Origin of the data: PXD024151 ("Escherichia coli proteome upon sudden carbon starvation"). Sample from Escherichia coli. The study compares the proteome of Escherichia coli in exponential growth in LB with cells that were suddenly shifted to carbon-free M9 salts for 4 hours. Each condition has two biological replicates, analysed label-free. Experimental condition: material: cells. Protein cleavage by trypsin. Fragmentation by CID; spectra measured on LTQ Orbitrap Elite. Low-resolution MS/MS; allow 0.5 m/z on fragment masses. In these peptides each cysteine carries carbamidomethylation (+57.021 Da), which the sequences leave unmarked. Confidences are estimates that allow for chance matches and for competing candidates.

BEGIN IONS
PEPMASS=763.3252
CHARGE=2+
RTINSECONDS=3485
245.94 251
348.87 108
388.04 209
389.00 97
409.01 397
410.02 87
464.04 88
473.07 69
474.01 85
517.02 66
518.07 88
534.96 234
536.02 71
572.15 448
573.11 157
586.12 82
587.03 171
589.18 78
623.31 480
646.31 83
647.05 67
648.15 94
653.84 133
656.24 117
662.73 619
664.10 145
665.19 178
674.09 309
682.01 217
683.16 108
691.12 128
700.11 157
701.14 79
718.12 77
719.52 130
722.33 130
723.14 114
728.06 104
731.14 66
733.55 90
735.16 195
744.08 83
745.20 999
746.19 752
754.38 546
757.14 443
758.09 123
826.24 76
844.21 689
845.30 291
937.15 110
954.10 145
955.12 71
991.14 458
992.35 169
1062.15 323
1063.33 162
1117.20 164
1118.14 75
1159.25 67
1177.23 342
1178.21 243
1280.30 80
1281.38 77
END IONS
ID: SNFDAM[+15.9949]SGQYYAR - very strong, 99%
Modifications: oxidation on M6
Elemental formula: C65H92N18O23S
Monoisotopic mass: 1524.6303 Da
Precursor mass error: +3.6 ppm
Explained intensity: 61%
Cleavages seen: 11 of 12
Source protein: Glutarate 2-hydroxylase (glaH, Q8X954)
Species: Escherichia coli
Observed mass: 1524.636 Da
Order taken from the database: A12-R13
Peaks accounted for: y2 (245.94), b3 (348.87), y3 (409.01), y3 M+1 (410.02), b4 (464.04), b5-H2O (517.02), b5-NH3 (518.07), b5 (534.96), b5 M+1 (536.02), y4 (572.15), y4 M+1 (573.11), y10++ (589.18), y11++ (662.73), b6-H2O (664.10), b6 (682.01), b6 M+1 (683.16), y5 (700.11), y5 M+1 (701.14), y12++ (719.52), prec-H2O++ (754.38), y6 (757.14), y6 M+1 (758.09), y7 (844.21), y7 M+1 (845.30), b9-NH3 (937.15), b9 (954.10), b9 M+1 (955.12), y8 (991.14), y9 (1062.15), y9 M+1 (1063.33), b10 (1117.20), b10 M+1 (1118.14), y10-H2O (1159.25), y10 (1177.23), y10 M+1 (1178.21), b11 (1280.30), b11 M+1 (1281.38)